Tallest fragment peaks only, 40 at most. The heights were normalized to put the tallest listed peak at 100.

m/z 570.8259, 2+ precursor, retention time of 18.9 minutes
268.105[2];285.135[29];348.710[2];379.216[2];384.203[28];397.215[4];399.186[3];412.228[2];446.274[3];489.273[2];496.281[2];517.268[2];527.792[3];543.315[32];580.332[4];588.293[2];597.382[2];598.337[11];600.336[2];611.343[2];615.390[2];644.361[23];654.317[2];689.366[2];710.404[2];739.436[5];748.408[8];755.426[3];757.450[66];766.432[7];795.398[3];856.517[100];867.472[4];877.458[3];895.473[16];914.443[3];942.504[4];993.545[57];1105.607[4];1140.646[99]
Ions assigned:
ion	m/z
y5+	543.315
y6+	644.361
y7+	757.450
y8+	856.517
b2+	285.135
b3+	384.203
b5+	598.337
b7+	766.432
b8+	895.473
y7-H2O+	739.436
b5-H2O+	580.332
b7-H2O+	748.408
b8-H2O+	877.458
a8+	867.472
precursor+	1140.646
int TPAE	399.186
Sequence: FHVLTPAEVK
Certainty: almost certain
Not ruled out: none in contention
PTMs: none | Molecular formula: C54H85N13O14 | Theoretical neutral mass: 1139.6339 Da | Precursor mass error: +2.9 ppm | Measured neutral mass: 1139.637 Da | Order not fixed by the main ion series: F1-H2, P6-A7, V9-K10

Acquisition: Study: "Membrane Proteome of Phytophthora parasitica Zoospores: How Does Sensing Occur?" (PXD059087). This one is from Phytophthora nicotianae. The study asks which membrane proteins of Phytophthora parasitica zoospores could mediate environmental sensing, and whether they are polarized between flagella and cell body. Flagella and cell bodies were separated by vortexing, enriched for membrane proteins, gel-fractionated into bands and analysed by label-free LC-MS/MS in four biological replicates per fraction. Flagella and cell bodies separated, membrane proteins enriched (Mem-PER kit), SDS-PAGE gel bands trypsin-digested, C18 desalted; nanoElute C18 Aurora column, timsTOF Pro, positive DDA-PASEF, PEAKS label-free quantification. Digestion was done with trypsin. Instrument | timsTOF Pro.